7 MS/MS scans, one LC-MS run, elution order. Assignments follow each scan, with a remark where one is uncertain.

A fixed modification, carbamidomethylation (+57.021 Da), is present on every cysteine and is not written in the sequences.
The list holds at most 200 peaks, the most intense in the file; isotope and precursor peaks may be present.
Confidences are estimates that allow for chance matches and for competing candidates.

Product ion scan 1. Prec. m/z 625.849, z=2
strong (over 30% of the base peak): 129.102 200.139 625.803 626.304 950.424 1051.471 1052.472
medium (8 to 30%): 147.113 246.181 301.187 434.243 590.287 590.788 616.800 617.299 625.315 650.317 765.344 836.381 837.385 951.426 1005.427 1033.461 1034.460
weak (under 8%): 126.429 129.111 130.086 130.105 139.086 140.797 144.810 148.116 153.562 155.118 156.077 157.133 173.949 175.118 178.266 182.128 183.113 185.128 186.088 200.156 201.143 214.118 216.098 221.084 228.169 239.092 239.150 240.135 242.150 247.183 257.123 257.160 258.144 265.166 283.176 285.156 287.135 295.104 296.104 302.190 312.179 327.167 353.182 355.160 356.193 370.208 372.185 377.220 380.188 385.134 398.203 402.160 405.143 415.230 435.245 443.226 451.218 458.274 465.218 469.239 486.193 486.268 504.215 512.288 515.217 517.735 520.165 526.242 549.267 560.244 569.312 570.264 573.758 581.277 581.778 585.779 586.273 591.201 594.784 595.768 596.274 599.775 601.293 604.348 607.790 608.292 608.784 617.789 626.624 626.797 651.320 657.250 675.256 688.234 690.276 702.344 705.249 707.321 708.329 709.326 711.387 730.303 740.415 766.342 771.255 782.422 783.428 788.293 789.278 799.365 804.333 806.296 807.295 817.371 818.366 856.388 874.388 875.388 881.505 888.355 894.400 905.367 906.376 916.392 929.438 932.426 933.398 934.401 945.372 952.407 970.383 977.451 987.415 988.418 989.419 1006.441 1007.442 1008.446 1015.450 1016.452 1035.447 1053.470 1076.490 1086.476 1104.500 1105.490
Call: IAGQVAAANK[Carbamyl]KH
Confidence: very weak, 20%
Also possible: IAGQVAAANKK[Carbamyl]H, very weak, 20%
Identified fragments under the best match: y1 (156.077), a2 (157.133), b2 (185.128), b3 (242.150), b4-NH3 (353.182), y6²⁺ (356.193), b4 (370.208), y4 (569.312), y6 (711.387), y7 (782.422), y7 iso1 (783.428)

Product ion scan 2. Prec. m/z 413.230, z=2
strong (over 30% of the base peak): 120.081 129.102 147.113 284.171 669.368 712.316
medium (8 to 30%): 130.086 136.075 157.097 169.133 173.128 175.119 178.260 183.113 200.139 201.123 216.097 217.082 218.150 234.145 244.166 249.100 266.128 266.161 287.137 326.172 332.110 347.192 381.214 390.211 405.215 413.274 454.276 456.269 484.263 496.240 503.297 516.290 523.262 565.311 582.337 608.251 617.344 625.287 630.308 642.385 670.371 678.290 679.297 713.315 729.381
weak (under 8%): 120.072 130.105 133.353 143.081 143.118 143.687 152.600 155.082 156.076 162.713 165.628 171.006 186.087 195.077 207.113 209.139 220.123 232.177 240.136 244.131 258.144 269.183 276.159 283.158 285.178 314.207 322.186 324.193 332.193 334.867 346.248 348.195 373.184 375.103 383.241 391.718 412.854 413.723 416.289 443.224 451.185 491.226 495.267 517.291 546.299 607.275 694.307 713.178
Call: [Carbamyl]-LSQAVHK
Confidence: strong, 85%
Explained intensity: 30% | Order taken from the database: none
Identified fragments: a1 (129.102), y1-NH3 (130.086), a1 iso1 (130.105), y1 (147.113), b1 (157.097), b2 (244.131), y2-H2O (266.161), y5-NH3²⁺ (283.158), y2 (284.171), y2 iso1 (285.178), int. SQA (287.137), y3 (383.241), b4 (443.224), y4 (454.276), y5-NH3 (565.311), y5 (582.337), y6 (669.368), y6 iso1 (670.371)

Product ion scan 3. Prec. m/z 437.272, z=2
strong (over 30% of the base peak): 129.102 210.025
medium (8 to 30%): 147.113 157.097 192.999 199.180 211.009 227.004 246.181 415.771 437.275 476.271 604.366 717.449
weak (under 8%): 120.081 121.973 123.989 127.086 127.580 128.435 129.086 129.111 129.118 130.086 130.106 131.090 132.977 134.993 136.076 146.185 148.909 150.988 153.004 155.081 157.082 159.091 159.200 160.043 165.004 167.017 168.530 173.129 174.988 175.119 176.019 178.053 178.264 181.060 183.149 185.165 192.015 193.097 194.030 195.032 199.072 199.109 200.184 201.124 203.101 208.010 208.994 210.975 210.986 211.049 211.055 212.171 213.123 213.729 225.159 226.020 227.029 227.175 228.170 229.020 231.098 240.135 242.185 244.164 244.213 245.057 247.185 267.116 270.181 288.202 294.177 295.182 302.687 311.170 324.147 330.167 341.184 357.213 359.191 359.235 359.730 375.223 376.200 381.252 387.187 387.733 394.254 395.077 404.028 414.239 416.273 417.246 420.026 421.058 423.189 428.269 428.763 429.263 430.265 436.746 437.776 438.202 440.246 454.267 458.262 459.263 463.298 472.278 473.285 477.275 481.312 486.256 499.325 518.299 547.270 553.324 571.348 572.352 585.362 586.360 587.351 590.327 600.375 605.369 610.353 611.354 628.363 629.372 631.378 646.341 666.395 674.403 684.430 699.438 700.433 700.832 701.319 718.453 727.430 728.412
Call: [Carbamyl]-IIKTEVK
Confidence: strong, 90%
Explained intensity: 41% | Order taken from the database: none
Identified fragments: a1 (129.102), y1-NH3 (130.086), y1-NH3 iso1 (131.090), y1 (147.113), b1 (157.097), y2-H2O (228.170), a2 (242.185), y2 (246.181), y2 iso1 (247.185), b2 (270.181), y5-NH3²⁺ (294.177), y5²⁺ (302.687), int. TEV (330.167), int. KTE-H2O (341.184), y3-H2O (357.213), int. KTE (359.191), y3 (375.223), b3-NH3 (381.252), precursor-H2O²⁺ (428.269), precursor-NH3²⁺ (428.763), precursor-NH3²⁺ iso1 (429.263), precursor²⁺ (437.275), precursor²⁺ iso1 (437.776), y4-H2O (458.262), y4-H2O iso1 (459.263), int. IKTE (472.278), int. IKTE iso1 (473.285), y4 (476.271), y4 iso1 (477.275), b4-H2O (481.312), b4 (499.325), y5-H2O (586.360), a5 (600.375), y5 (604.366), y5 iso1 (605.369), b5-H2O (610.353), b5-H2O iso1 (611.354), b5 (628.363), b5 iso1 (629.372), y6-H2O (699.438), y6 (717.449), y6 iso1 (718.453), b6 (727.430)

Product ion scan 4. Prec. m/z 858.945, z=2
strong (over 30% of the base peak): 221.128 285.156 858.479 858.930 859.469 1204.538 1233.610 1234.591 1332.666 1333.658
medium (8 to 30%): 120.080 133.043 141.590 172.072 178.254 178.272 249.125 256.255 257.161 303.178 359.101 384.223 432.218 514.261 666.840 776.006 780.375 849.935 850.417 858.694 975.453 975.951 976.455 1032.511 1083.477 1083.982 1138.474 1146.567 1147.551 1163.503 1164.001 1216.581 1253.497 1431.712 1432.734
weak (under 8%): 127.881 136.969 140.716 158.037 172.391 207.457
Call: NGLVVSNGQTWKEQR with an M+1 precursor
Confidence: very strong, 99%
Explained intensity: 36% | Order taken from the database: N1-G2, G8-K12, Q14-R15
Identified fragments: b2 (172.072), a3 (257.161), b3 (285.156), y2 (303.178), b4 (384.223), y3 (432.218), y11²⁺ (666.840), precursor-NH3²⁺ (849.935), y8 (1032.511), y9 (1146.567), y10-NH3 (1216.581), y10 (1233.610), y11 (1332.666), y11 iso1 (1333.658), y12 (1431.712)

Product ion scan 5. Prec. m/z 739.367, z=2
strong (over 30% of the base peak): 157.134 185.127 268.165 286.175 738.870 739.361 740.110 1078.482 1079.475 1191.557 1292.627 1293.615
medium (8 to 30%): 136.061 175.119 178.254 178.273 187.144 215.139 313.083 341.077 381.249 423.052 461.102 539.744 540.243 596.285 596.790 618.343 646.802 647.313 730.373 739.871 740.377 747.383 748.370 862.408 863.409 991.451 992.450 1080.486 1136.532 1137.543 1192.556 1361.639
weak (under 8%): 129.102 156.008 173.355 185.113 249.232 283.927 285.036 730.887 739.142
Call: AITISEDEEWKR with an M+1 precursor
Confidence: very strong, 99%
Explained intensity: 59% | Order taken from the database: A1-I2, E9-K11
Identified fragments: a2 (157.134), y1 (175.119), b2 (185.127), int. IT-CO (187.144), int. IT (215.139), b3-H2O (268.165), b3 (286.175), b4-H2O (381.249), y8²⁺ (539.744), y8²⁺ iso1 (540.243), y9²⁺ (596.285), y9²⁺ iso1 (596.790), y4 (618.343), y10²⁺ (646.802), b7 (730.373), precursor²⁺ (738.870), y5 (747.383), y6 (862.408), y6 iso1 (863.409), y7 (991.451), y7 iso1 (992.450), y8 (1078.482), y9 (1191.557), y9 iso1 (1192.556), y10 (1292.627)

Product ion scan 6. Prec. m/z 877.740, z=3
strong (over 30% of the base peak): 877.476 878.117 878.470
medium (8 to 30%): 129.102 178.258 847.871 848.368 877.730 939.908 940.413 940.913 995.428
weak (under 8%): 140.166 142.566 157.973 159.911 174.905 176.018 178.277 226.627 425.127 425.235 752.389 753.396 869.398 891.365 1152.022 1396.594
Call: KVTFFEPSPGDENGTSNKDEEFR with an M+1 precursor
Confidence: weak, 60%
Identified fragments: b7²⁺ (425.235), b6 (752.389), b6 iso1 (753.396), y15²⁺ (847.871), y15²⁺ iso1 (848.368), y16²⁺ (891.365), y17²⁺ (939.908), y17²⁺ iso1 (940.413), y17²⁺ iso2 (940.913), y18-H2O²⁺ (995.428)

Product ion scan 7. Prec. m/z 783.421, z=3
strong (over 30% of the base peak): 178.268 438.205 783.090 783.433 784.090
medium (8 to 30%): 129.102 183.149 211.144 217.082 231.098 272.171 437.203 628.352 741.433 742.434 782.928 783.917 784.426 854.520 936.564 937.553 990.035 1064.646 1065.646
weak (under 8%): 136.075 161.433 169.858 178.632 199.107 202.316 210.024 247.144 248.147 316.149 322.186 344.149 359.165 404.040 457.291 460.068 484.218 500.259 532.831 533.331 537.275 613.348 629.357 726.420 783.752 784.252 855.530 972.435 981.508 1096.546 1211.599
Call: SEVYYDKSPLTPILLGNPGRK with an M+1 precursor
Confidence: strong, 90%
Explained intensity: 29% | Order taken from the database: S1-E2, Y4-S8, P9-T11, P12-I13, G16-N17, P18-K21
Identified fragments: y1-H2O (129.102), imm(Y) (136.075), b2 (217.082), b3 (316.149), y4 (457.291), y10²⁺ (532.831), y10²⁺ iso1 (533.331), y6 (628.352), y6 iso1 (629.357), y7 (741.433), y7 iso1 (742.434), precursor³⁺ (783.090), y8 (854.520), y8 iso1 (855.530), b8 (972.435), y10 (1064.646), y10 iso1 (1065.646)

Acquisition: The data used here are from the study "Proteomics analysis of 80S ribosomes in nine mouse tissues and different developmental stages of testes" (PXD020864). The material is from Mus musculus. Recorded for this sample: material: liver; time: adult; extract: 80S ribosome (monosome) proteins. Enzyme used for proteolysis: trypsin. For these measurements the instrument was Orbitrap Fusion Lumos and fragmentation was done by HCD.